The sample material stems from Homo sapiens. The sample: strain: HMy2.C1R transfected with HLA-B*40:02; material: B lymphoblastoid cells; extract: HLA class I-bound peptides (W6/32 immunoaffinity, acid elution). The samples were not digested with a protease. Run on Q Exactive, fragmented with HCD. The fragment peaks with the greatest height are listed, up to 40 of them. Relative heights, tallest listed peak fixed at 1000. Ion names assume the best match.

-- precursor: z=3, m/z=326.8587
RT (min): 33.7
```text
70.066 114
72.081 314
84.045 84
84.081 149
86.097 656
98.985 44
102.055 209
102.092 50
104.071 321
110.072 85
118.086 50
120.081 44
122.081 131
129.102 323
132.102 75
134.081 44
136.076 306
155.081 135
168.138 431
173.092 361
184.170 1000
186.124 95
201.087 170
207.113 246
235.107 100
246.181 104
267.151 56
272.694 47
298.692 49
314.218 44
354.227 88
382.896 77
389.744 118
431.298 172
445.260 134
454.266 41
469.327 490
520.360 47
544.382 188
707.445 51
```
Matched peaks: 86.097 imm(L/I) | 173.092 a2 | 72.081 imm(V) | 136.076 imm(Y) | 102.055 imm(E) | 544.382 y5 | 431.298 y4 | 201.087 b2 | 84.081 imm(K-NH3) | 445.260 y8-H2O++ | 389.744 y7++ | 246.181 y2 | 354.227 y6++ | 84.045 imm(E-H2O) | 707.445 y6 | 118.086 y1 | 272.694 y5++ | 314.218 internal GKK | 454.266 y8++
Peptide candidates:
1. AEAYLGKKV | 0.99
Mods: none
Formula: C45H75N11O13
Monoisotopic mass: 977.5546 Da
Error: -0.3 ppm
Protein match: Endoplasmic reticulum chaperone BiP (HSPA5, P11021)
Protein positions: 157-165
Protein's organism: Homo sapiens
Precursor neutral mass: 977.554 Da